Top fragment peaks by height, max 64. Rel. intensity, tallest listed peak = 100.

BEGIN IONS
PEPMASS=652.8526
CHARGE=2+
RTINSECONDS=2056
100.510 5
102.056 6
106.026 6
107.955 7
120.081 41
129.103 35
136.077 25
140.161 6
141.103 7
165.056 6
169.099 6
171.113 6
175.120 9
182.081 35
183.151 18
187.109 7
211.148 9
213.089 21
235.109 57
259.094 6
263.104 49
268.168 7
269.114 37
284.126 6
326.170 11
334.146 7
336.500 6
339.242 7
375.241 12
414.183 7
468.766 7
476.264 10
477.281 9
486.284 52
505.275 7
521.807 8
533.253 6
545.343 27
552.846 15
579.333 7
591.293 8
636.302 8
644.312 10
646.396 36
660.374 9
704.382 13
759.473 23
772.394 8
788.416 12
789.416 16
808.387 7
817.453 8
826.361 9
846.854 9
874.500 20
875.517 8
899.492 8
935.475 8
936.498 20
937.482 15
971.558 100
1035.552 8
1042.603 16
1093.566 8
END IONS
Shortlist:
- DFAPDLTGISLR (very high, 99%)
Modifications: none | Theoretical neutral mass: 1303.6772 Da | Explained intensity: 51% | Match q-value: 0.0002 | Protein match: B12-binding domain-containing radical SAM protein (C3Y92_18875, A0A4P6I565) | Protein positions: 57-68 | Measured neutral mass: 1303.691 Da | Order taken from the database: D1-F2, G8-I9, S10-L11
Peak assignments:
* 120.081 = F immonium
* 141.103 = internal AP-CO
* 169.099 = internal AP
* 171.113 = internal GI
* 175.120 = y1
* 213.089 = internal PD
* 235.109 = a2
* 263.104 = b2
* 284.126 = internal APD
* 334.146 = b3
* 375.241 = y3
* 477.281 = y9-H2O++
* 486.284 = y9++
* 521.807 = y10++
* 545.343 = y5
* 646.396 = y6
* 759.473 = y7
* 874.500 = y8
* 971.558 = y9
* 1042.603 = y10

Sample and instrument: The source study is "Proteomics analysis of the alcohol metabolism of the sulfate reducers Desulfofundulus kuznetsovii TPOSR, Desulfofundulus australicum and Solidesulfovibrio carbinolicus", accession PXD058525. The sample: material: cells; genotype: wild type; treatment: electron donor: ethanol; dose: 20 mM; medium: sulfate basal medium with cobalt and vitamin B12; time: mid-exponential phase. Proteolytic enzyme: trypsin. Data were collected with HCD fragmentation on Orbitrap Exploris 480.